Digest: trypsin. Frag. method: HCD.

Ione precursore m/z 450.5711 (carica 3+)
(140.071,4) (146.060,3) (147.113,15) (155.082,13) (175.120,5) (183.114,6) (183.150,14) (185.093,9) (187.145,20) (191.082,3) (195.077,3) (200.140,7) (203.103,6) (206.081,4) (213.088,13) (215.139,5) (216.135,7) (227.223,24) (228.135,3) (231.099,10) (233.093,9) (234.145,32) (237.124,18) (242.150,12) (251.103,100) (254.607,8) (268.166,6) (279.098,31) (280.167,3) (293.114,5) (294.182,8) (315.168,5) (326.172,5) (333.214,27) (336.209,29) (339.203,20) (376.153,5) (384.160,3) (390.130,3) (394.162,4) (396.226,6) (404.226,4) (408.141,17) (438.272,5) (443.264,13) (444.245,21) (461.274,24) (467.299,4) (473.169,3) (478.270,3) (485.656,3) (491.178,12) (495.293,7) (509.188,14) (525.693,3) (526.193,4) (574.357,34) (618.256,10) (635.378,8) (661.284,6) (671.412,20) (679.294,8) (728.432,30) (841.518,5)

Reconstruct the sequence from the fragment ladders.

Given a precursor m/z of 450.5711 and a charge of 3+, the neutral mass equals 1348.691 Da.

y series, C-terminal end first, starting from the mass of water plus a proton (19.018):
y1 147.113: +128.095 = K
y2 234.145: +87.032 = S
y3 333.214: +99.069 = V
y4 461.274: +128.060 = Q
y5 574.357: +113.083 = L/I
y6 671.412: +97.055 = P
y7 728.432: +57.020 = G
y8 841.518: +113.086 = L/I
From the last y ion to the intact peptide (MH+): 508.18 = residues not identified by this step

We read the b series from the N-terminus, starting from a proton (1.007):
b2 279.098: +278.091 = a mass that would fit D + Y, or F + M, or M + M(+15.99)
b3 408.141: +129.043 = E
b4 509.188: +101.047 = T
b6 679.294: +170.106 = a mass that would fit A + V, or G + L/I

So far the sequence reads [gap 278.091]ETLGPLQVSK, with masses in place of the unread parts. I and L are not distinguished.

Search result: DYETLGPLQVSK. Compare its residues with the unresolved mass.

278.091 Da is DY, whose residues add up to 278.090.
Its calculated mass is 1348.687 Da, and the precursor gives 1348.691.

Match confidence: firm, 99%
Peak identities: y1 = 147.11 | int. GP = 155.08 | int. TL-CO = 187.15 | int. QV-CO = 200.14 | int. ET-CO = 203.10 | int. ET-H2O = 213.09 | int. TL = 215.14 | y2-H2O = 216.14 | int. QV = 228.14 | int. ET = 231.10 | y2 = 234.15 | int. LQ = 242.15 | a2 = 251.10 | int. LGP = 268.17 | b2 = 279.10 | int. YE = 293.11 | int. QVS = 315.17 | y3 = 333.21 | y6++ = 336.21 | int. PLQ = 339.20 | int. YET-H2O = 376.15 | b3-H2O = 390.13 | int. YET = 394.16 | int. GPLQ = 396.23 | b3 = 408.14 | int. PLQV = 438.27 | y4-H2O = 443.26 | y4-NH3 = 444.25 | y4 = 461.27 | b4-H2O = 491.18 | b4 = 509.19 | y5 = 574.36 | b6-H2O = 661.28 | y6 = 671.41 | b6 = 679.29 | y7 = 728.43 | y8 = 841.52